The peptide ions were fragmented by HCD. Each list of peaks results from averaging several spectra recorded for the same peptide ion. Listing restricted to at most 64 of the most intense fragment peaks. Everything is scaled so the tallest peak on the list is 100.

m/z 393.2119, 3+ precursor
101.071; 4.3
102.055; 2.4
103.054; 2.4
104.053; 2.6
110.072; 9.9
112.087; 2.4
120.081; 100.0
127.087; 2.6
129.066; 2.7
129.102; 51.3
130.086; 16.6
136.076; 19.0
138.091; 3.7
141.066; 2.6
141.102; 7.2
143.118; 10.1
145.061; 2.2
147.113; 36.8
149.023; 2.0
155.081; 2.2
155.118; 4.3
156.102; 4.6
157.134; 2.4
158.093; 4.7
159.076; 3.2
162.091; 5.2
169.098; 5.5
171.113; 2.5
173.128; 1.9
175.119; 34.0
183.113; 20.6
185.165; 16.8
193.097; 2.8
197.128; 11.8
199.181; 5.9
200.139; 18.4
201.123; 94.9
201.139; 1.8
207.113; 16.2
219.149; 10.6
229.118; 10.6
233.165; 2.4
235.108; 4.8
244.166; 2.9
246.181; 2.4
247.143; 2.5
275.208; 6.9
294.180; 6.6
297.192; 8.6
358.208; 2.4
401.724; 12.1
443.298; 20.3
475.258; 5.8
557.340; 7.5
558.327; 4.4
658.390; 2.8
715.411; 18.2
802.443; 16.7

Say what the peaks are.
120.08 (imm F) | 201.12 (a2) | 129.10 (y1-H2O) | 147.11 (y1) | 443.30 (y4) | 200.14 (int AK) | 715.41 (y7) | 802.44 (y8) | 130.09 (y1-NH3) | 207.11 (int FS-CO) | 401.72 (y8(2+)) | 229.12 (b2) | 297.19 (int PAK) | 557.34 (y5) | 141.10 (int PA-CO) | 275.21 (y2) | 475.26 (y9(2+)) | 169.10 (int PA) | 235.11 (int FS) | 159.08 (int GT) | 658.39 (y6) | 141.07 (int GT-H2O) | 358.21 (y7(2+)) | 145.06 (int SG) | 201.14 (int AK+i)

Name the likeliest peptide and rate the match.
DLFSGTNPAKK [0.99]